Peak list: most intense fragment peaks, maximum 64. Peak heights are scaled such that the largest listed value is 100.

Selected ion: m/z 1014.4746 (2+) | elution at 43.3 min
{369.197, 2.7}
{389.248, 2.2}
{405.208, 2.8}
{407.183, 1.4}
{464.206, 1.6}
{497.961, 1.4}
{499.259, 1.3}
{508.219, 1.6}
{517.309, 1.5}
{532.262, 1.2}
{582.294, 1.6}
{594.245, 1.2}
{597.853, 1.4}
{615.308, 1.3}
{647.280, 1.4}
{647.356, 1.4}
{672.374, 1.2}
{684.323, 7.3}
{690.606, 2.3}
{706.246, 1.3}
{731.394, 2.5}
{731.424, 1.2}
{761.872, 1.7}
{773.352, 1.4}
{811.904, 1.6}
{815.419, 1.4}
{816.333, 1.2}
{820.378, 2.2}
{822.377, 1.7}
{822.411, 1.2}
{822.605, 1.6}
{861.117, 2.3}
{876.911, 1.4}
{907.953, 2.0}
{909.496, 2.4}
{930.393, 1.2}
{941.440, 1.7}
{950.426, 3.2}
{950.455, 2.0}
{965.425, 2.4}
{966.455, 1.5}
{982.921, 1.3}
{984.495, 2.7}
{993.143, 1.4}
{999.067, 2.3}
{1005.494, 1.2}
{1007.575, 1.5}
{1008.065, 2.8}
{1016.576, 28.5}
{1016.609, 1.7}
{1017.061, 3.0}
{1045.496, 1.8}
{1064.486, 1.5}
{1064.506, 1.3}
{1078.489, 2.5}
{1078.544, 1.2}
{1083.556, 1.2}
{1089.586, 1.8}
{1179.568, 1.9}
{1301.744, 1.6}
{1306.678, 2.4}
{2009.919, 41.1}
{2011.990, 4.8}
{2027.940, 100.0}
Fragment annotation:
ion	m/z
y3 +GHR	369.20
y5 +WQ[Deamidated]	684.32
y7 +EH	950.43
y8++ +L	532.26
y14++	876.91
y15++ +F	950.46
b4	508.22
b8	965.43
b9 +L	1078.54
y8-H2O	1045.50
y15-H2O++	941.44
precursor	2027.94
Candidates: {"QFMTSEQLLEHWQ[Deamidated]GHR": "fair"}
Neutral mass: 2026.935 Da

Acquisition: Organism: Chryseobacterium nematophagum. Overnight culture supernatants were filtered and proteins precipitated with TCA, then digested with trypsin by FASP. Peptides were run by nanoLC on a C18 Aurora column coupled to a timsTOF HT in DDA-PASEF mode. The sample: material: culture supernatant (secreted proteins); genotype: wild type; time: overnight culture; extract: TCA precipitation. enzyme=trypsin. Tandem mass spectra were obtained on timsTOF HT.